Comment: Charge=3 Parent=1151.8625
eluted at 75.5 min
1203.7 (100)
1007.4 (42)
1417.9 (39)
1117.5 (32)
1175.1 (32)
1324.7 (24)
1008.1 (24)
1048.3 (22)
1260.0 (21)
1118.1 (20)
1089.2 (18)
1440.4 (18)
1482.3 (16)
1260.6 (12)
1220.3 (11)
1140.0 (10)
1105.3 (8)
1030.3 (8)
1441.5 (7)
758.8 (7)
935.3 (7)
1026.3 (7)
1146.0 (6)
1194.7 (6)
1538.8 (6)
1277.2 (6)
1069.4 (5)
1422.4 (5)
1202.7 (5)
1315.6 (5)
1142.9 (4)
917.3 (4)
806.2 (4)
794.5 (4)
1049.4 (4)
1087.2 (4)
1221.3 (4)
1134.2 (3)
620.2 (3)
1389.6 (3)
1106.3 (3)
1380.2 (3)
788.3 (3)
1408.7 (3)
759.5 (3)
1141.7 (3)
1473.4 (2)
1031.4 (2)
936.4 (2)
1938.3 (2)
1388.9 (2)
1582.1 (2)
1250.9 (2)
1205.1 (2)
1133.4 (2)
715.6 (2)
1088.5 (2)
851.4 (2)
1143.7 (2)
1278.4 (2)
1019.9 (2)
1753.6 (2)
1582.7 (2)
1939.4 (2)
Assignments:
758.8 → y13(2+)
1007.4 → y18(2+)
1089.2 → y19(2+) +Y
1117.5 → y20(2+) +G
1175.1 → y21(2+) +D
1203.7 → y22(2+) +G
1324.7 → y24(2+) +EL
1388.9 → y25(2+) +E
1417.9 → y26(2+) +G
1482.3 → y27(2+) +E
1538.8 → y28(2+) +L
620.2 → b5
806.2 → b7 +GE
935.3 → b8 +E
1048.3 → b9 +L
1105.3 → b10 +G
1220.3 → b11 +D
1440.4 → b13 +GY
1753.6 → b16 +PTD
1582.1 → b28(2+)
1250.9 → y23-H2O(2+)
1030.3 → b9-H2O
1422.4 → b13-H2O
1260.0 → y23(2+) or b23-H2O(2+)
936.4 → b8 isotope
1031.4 → b9-H2O isotope
1049.4 → b9 isotope
1106.3 → b10 isotope
1221.3 → b11 isotope
1441.5 → b13 isotope
Candidate peptides: {"FTELEGEELGDGYPTDLASTTYFFNHDISGK": "99%"}
PTMs: none | Chemical formula: C155H221N35O55 | Mass error: +2.4 ppm | Bonds covered: 14 of 30 | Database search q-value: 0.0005 | Protein: Ig-like domain (Group 3) (SAMN02745229_03264, A0A1M6C3D4) | Measured neutral mass: 3452.566 Da | Residues whose order the peaks leave open: F1-E3, P14-D16, L17-A18, S19-I28, S29-K31

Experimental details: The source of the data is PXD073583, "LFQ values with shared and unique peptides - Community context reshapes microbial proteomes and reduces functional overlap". Recorded for this sample: medium: YCFA medium. Protease used: trypsin. Fragmentation was carried out by CID. The fragment scans are low resolution (about ±0.5 m/z).